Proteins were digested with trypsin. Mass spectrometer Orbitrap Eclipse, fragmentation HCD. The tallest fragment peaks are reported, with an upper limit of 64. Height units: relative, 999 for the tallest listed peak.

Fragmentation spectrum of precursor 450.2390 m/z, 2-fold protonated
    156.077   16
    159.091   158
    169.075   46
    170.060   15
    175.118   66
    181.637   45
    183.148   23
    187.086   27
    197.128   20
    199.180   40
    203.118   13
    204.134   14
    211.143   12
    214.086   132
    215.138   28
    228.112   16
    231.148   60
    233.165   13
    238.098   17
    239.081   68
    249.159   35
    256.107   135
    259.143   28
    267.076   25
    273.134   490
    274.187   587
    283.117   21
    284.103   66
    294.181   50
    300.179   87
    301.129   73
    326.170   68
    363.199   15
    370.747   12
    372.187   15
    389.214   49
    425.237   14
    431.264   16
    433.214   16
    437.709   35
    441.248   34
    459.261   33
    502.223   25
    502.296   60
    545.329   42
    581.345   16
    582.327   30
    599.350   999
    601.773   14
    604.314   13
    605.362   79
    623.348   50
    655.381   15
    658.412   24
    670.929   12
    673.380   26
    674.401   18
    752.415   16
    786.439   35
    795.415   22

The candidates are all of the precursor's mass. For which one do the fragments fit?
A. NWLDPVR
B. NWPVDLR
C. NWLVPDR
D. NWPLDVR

D, NWPLDVR. b and y ions matched to peaks: 5 for A, 5 for B, 4 for C and 7 for D.

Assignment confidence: 0.99
Peak identities:
immonium W 159.09
y1 175.12
internal PL-CO 183.15
internal PL 211.14
a2 273.13
y2 274.19
b2-H2O 283.12
b2-NH3 284.10
y5^2 300.18
b2 301.13
internal PLD 326.17
y3-NH3 372.19
y3 389.21
internal PLDV 425.24
y4 502.30
y5-H2O 581.35
y5-NH3 582.33
y5 599.35